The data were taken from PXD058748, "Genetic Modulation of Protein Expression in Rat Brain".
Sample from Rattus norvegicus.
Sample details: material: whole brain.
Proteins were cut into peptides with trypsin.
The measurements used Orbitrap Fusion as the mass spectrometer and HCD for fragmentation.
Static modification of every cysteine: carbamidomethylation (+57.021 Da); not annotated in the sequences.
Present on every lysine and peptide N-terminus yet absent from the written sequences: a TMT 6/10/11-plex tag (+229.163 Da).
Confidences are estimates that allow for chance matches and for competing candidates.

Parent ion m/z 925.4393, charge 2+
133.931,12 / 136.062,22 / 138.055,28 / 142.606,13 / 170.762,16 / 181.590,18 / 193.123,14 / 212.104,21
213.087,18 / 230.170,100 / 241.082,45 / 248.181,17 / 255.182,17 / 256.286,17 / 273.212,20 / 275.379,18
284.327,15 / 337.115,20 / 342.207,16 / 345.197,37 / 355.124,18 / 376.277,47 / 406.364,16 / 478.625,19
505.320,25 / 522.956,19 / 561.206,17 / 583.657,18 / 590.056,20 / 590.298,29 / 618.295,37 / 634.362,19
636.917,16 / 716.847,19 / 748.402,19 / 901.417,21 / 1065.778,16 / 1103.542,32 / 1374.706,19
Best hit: DSGEEPEENEEK
Probability: 99%
Molecular formula: C70[13C]8H122N16[15N]2O33; Error: +0.5 ppm; Cleavages seen: 7 of 11; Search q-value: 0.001; Stretches of unproven order: S2-E4, P6-E8
Matched peaks:
133.931,12 <?> / 136.062,22 <?> / 138.055,28 <?> / 142.606,13 <?> / 170.762,16 <?> / 181.590,18 <?> / 193.123,14 <?> / 212.104,21 <?>
213.087,18 <?> / 230.170,100 <tag ion> / 241.082,45 <?> / 248.181,17 <?> / 255.182,17 <?> / 256.286,17 <?> / 273.212,20 <?> / 275.379,18 <?>
284.327,15 <?> / 337.115,20 <?> / 342.207,16 <?> / 345.197,37 <b1> / 355.124,18 <?> / 376.277,47 <y1> / 406.364,16 <?> / 478.625,19 <?>
505.320,25 <y2> / 522.956,19 <?> / 561.206,17 <?> / 583.657,18 <?> / 590.056,20 <?> / 590.298,29 <a4> / 618.295,37 <b4> / 634.362,19 <y3>
636.917,16 <?> / 716.847,19 <?> / 748.402,19 <y4> / 901.417,21 <?> / 1065.778,16 <?> / 1103.542,32 <y7> / 1374.706,19 <?>